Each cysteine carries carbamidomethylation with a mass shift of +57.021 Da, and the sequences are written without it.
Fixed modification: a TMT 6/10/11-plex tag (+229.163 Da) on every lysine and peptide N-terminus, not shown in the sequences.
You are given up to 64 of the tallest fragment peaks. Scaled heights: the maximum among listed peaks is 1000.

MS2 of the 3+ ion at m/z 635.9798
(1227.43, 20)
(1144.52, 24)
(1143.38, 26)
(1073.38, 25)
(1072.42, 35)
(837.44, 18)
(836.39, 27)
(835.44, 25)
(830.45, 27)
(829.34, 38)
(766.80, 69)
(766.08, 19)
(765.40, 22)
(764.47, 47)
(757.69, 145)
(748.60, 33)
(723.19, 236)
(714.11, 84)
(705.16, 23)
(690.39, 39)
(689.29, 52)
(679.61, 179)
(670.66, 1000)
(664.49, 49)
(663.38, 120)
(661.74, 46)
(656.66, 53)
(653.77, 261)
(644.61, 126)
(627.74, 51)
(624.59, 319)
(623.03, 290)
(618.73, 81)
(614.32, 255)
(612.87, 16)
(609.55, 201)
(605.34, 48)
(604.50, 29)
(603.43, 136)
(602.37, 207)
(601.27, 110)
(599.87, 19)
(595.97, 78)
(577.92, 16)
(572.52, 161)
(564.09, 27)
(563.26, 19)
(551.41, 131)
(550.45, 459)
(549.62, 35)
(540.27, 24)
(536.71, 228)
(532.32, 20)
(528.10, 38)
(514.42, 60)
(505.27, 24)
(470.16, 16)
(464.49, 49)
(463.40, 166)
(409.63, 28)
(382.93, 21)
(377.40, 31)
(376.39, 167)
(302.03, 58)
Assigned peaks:
376.39 → y1 +K
505.27 → y2 +E
602.37 → y3 +P
689.29 → y4 +S
836.39 → y5 +F
653.77 → y9²⁺
601.27 → b3 +HSM(+15.99)
609.55 → b8²⁺
377.40 → y1 M+1
837.44 → y5 M+1
Candidates:
1) HSM(+15.99)PPCDFSPEK (95%)
Chemical formula: C77[13C]8H130N18[15N]2O25S2; Calculated monoisotopic mass: 1904.9167 Da; Matched intensity: 17%; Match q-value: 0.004; Protein: Alanine--glyoxylate aminotransferase 2, mitochondrial (Agxt2, Q3UEG6); Taxon: Mus musculus; Order not fixed by the main ion series: H1-M3, P4-D7

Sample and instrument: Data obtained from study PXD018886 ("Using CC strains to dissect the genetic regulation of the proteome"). Taxonomy: Mus musculus. Sample conditions: material: liver; strain: Collaborative Cross inbred strains (mixed); mixed: 10 Collaborative Cross mice of both sexes plus pooled reference channel. Digest: trypsin. How were the spectra acquired? On Orbitrap Fusion Lumos, using CID. The fragment scans are low resolution (about ±0.5 m/z).